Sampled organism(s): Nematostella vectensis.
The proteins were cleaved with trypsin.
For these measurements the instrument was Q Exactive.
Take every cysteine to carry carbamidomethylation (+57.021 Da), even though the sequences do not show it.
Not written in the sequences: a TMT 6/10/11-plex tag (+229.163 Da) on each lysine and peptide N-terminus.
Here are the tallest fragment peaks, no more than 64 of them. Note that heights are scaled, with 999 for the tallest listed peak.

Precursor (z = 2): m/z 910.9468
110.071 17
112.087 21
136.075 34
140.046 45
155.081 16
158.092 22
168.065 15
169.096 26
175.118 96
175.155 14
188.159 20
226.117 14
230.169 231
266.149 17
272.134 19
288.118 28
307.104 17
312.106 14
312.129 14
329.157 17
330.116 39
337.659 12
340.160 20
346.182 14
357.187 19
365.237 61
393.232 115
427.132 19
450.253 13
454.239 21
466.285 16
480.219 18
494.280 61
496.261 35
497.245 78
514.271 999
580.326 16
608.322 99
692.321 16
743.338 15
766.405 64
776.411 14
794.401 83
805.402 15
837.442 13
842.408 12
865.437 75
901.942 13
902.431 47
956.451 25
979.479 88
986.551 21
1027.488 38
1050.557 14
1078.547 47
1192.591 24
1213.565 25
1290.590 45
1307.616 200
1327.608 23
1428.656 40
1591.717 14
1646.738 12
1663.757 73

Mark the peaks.
y5 514.27, whole tag 230.17, b9 1307.62, b1 393.23, b3 608.32, y1 175.12, b6 979.48, b4 794.40, y5-NH3 497.25, b5 865.44, a4 766.41, a1 365.24, b2 494.28, precursor-NH3++ 902.43, b7 1078.55, b9-NH3 1290.59, y13 1428.66, y10 1027.49, Y immonium 136.08, internal-PA 169.10, y11 1213.57, y9 956.45, b8 1192.59, y12 1327.61, y1-NH3 158.09, R-NH3 immonium 112.09, internal-PAGN 340.16, y2-NH3 272.13, y3-NH3 329.16, a3 580.33, a2 466.29, y7 743.34, internal-PAG 226.12, a7 1050.56, y3 346.18, precursor-H2O++ 901.94, a5 837.44, y8 842.41

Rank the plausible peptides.
* YTNWANVNDPAGNR (0.99)

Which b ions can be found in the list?
b1, b2, b3, b4, b5, b6, b7, b8 and b9.

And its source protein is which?
Carboxylic ester hydrolase (NEMVEDRAFT_v1g160761, A7RN08), residues 378 to 391.